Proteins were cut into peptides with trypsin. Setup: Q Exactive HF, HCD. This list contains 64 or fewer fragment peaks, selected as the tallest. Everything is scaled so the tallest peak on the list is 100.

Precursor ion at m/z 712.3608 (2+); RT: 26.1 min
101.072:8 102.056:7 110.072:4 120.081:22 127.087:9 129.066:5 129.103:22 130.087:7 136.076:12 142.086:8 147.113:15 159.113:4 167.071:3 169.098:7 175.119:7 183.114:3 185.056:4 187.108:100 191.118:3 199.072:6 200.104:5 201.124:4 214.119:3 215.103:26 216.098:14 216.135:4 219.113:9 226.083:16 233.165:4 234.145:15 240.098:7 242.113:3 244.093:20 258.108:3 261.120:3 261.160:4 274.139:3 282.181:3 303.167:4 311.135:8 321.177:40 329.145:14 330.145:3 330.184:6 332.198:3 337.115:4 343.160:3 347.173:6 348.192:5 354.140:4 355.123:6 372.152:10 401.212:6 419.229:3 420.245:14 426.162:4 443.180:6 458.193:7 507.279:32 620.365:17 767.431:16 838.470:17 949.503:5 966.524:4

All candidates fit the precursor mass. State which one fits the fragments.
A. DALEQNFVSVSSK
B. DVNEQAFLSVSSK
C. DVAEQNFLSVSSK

Option B: DVNEQAFLSVSSK.

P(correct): 99%
Marked peaks: 101.07: immonium Q; 102.06: immonium E; 120.08: immonium F; 129.10: y_1-18; 130.09: y_1-17; 147.11: y_1; 183.11: internal LS-18; 187.11: a_2; 191.12: internal AF-28; 200.10: internal QA; 201.12: internal LS; 214.12: internal VN; 215.10: b_2; 216.10: internal NE-28; 216.14: y_2-18; 219.11: internal AF; 226.08: internal NE-18; 233.17: internal FL-28; 234.15: y_2; 240.10: internal EQ-18; 244.09: internal NE; 258.11: internal EQ; 261.16: internal FL; 274.14: internal SVS; 303.17: y_3-18; 311.14: b_3-18; 321.18: y_3; 329.15: b_3; 330.18: internal FLS-18; 332.20: internal AFL; 343.16: internal VNE; 347.17: internal QAF; 348.19: internal FLS; 354.14: internal NEQ-18; 372.15: internal NEQ; 419.23: internal AFLS; 420.25: y_4; 458.19: b_4; 507.28: y_5; 620.37: y_6; 767.43: y_7; 838.47: y_8; 949.50: y_9-17; 966.52: y_9